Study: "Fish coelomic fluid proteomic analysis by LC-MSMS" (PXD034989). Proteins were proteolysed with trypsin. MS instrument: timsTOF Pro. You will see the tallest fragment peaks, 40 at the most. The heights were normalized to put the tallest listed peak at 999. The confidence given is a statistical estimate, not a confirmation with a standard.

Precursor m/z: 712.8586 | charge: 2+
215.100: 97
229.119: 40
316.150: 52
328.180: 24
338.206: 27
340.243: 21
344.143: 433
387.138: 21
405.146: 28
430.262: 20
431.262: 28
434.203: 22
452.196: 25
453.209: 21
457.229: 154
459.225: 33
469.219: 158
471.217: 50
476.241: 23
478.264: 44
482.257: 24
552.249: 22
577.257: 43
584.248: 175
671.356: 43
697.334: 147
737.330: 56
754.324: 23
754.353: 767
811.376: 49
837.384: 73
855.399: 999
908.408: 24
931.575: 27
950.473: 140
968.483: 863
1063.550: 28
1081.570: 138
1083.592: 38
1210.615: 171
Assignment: DVEILTGLDMYR (high, 99%)
Modified residues: none
Molecular formula: C62H101N15O21S
Precursor error: +0.7 ppm
Cleavages seen: 8 of 11
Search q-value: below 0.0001
Precursor neutral mass: 1423.703 Da
Peak assignments:
215.10  b2
229.12  VE internal
316.15  a3
344.14  b3
452.20  y3-NH3
457.23  b4
469.22  y3
476.24  y8-NH3²⁺
584.25  y4
671.36  b6
697.33  y5
737.33  y6-NH3
754.35  y6
837.38  y7-H2O
855.40  y7
950.47  y8-H2O
968.48  y8
1063.55  y9-H2O
1081.57  y9
1210.62  y10